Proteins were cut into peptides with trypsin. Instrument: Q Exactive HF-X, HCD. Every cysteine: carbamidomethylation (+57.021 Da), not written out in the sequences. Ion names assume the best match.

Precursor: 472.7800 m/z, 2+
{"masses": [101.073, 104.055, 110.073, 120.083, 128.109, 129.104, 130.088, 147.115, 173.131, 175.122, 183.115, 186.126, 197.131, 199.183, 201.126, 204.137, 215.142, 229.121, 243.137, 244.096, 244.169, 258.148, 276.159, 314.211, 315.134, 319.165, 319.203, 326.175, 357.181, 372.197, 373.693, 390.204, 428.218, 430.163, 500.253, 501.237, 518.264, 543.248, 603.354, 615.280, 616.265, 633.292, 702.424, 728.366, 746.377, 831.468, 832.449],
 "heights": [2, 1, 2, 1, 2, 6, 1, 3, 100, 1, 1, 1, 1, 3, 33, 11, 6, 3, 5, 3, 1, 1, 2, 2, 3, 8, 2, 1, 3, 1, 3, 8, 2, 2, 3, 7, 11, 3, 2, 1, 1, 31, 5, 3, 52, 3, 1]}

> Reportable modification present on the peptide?
The answer is no.

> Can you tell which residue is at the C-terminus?
Lysine, K.

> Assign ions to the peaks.
129.104 -> y1-H2O, 130.088 -> y1-NH3, 147.115 -> y1, 201.126 -> y2-NH3, 215.142 -> a2, 243.137 -> b2, 314.211 -> a3, 319.203 -> y3, 603.354 -> y6, 702.424 -> y7, 831.468 -> y8

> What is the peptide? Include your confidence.
#1 IEVNGITAK (99%)

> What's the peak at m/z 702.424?
m/z 702.424 corresponds to y7, i.e. the last 7 residues (VNGITAK), charge 1+.